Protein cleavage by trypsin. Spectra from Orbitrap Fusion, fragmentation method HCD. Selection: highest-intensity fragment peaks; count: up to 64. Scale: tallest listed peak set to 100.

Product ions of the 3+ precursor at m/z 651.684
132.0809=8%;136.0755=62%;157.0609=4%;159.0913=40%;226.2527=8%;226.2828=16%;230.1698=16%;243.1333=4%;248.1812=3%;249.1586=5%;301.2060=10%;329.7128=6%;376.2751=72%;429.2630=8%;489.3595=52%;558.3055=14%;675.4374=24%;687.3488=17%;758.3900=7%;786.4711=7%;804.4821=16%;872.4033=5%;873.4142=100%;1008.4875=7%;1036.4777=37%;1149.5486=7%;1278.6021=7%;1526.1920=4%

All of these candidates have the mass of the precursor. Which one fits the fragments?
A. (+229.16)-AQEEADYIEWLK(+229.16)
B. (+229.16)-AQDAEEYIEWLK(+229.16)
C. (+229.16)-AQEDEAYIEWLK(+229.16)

Candidate A, (+229.16)-AQEEADYIEWLK(+229.16).

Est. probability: 99%
Explained peaks:
136.0755	Y immonium
159.0913	W immonium
230.1698	cleaved tag
243.1333	int. IE
301.2060	b1
329.7128	y3-NH3^2
376.2751	y1
429.2630	b2
489.3595	y2
558.3055	b3
675.4374	y3
687.3488	b4
758.3900	b5
786.4711	y4-H2O
804.4821	y4
873.4142	b6
1008.4875	a7
1036.4777	b7
1149.5486	b8
1278.6021	b9